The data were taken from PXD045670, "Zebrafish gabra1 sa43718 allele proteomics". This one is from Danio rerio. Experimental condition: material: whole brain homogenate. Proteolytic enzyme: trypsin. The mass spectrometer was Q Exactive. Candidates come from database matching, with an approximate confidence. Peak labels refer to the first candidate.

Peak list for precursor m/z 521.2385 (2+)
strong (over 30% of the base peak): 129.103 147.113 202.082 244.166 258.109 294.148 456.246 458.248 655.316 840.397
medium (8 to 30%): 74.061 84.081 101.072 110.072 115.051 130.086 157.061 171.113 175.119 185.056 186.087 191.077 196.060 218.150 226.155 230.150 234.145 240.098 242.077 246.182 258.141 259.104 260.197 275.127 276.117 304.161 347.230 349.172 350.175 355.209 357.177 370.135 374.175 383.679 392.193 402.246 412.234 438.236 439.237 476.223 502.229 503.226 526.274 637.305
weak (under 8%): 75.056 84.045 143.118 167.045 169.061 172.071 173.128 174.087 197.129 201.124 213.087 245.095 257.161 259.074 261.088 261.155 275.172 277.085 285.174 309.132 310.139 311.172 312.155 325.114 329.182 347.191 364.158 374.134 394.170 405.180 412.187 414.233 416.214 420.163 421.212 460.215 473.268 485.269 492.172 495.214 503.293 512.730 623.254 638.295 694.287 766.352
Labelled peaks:
- imm E-H2O, 84.045
- imm K-NH3, 84.081
- imm Q, 101.072
- imm H, 110.072
- y1-H2O+, 129.103
- y1-NH3+, 130.086
- y1+, 147.113
- a2+, 174.087
- b2-NH3+, 185.056
- y2-NH3+, 201.124
- b2+, 202.082
- y2+, 218.150
- b3-NH3+, 242.077
- b3+, 259.104
- NGH internal, 309.132
- y3+, 355.209
- b4-NH3+, 370.135
- y7-NH3++, 383.679
- y7++, 392.193
- y8-NH3++, 412.187
- y4+, 412.234
- precursor-NH3++, 512.730
- y5+, 526.274
- y6-H2O+, 637.305
- y6-NH3+, 638.295
- y6+, 655.316
- y7-NH3+, 766.352
- y8+, 840.397
Hits:
#1 SNGQENGHAK, probability 0.99
PTMs: none
Formula: C40H64N16O17
Theoretical neutral mass: 1040.4635 Da
Mass error: -1.0 ppm
Intensity explained: 35%
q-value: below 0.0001
Taxon: Danio rerio
Order not shown by the fragments: S1-N2